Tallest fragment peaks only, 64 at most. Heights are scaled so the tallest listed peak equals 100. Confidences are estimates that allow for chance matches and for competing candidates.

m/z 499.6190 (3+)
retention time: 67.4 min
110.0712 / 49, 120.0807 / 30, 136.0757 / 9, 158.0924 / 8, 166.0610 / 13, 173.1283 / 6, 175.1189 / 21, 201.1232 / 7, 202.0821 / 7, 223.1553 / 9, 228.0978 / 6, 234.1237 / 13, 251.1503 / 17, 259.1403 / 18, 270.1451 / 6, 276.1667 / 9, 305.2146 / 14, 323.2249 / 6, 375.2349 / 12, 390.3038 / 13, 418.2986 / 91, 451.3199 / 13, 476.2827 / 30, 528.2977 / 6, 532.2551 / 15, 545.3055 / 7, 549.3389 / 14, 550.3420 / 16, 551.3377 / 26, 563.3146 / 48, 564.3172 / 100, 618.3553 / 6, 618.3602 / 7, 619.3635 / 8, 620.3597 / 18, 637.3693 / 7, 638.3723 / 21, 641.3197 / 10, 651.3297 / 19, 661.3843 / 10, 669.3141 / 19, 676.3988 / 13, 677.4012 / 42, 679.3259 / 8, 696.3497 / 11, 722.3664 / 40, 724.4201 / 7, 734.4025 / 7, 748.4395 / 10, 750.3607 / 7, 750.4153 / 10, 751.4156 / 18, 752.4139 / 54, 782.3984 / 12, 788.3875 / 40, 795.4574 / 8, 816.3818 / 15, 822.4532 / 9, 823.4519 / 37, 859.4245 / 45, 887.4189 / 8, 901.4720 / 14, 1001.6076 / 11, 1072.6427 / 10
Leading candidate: [+304.2071]-LMSNALSTVTR 99%
Monoisotopic mass: 1495.8353 Da | Mass error: -0.1 ppm | Share of listed intensity explained: 26% | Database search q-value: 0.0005 | Protein: Mitochondrial carrier homolog 1 (Mtch1, B0BN30) | Position in protein: 156-166 | Stretches of unproven order: S3-N4
Labelled peaks:
418.2986 b1
563.3146 y5
476.2827 y4
175.1189 y1
259.1403 y2-NH3
305.2146 whole tag
549.3389 b2
390.3038 a1
676.3988 y6
375.2349 y3
750.4153 b4
276.1667 y2
158.0924 y1-NH3
618.3602 b3-H2O
545.3055 y5-H2O

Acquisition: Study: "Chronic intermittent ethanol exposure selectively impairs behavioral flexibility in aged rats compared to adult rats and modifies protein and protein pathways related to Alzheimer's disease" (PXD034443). The origin of the sample is Rattus norvegicus. Digestion protease: trypsin. The mass spectrometer was Q Exactive HF.